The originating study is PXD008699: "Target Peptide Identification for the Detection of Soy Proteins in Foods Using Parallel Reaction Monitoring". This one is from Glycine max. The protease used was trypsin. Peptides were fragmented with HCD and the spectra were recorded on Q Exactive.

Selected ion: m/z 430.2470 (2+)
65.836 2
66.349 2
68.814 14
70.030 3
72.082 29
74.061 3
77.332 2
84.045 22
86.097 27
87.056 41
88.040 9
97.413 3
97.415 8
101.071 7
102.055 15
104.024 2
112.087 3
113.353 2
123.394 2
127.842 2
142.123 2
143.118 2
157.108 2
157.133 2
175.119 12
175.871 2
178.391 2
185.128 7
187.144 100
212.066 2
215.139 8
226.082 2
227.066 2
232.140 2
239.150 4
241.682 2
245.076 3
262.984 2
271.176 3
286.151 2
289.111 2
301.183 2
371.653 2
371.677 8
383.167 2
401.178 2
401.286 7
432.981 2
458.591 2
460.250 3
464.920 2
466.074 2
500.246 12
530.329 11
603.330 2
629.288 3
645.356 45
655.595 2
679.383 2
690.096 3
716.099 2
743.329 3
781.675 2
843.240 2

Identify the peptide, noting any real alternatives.
  TIDELLR (0.95)

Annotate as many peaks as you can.
  74.06 a1
  84.05 E-H2O immonium
  86.10 L/I immonium
  88.04 D immonium
  102.06 E immonium
  112.09 R-NH3 immonium
  157.11 y1-H2O
  175.12 y1
  187.14 a2
  215.14 b2
  227.07 int. DE-H2O
  245.08 int. DE
  271.18 y2-NH3
  401.29 y3
  530.33 y4
  645.36 y5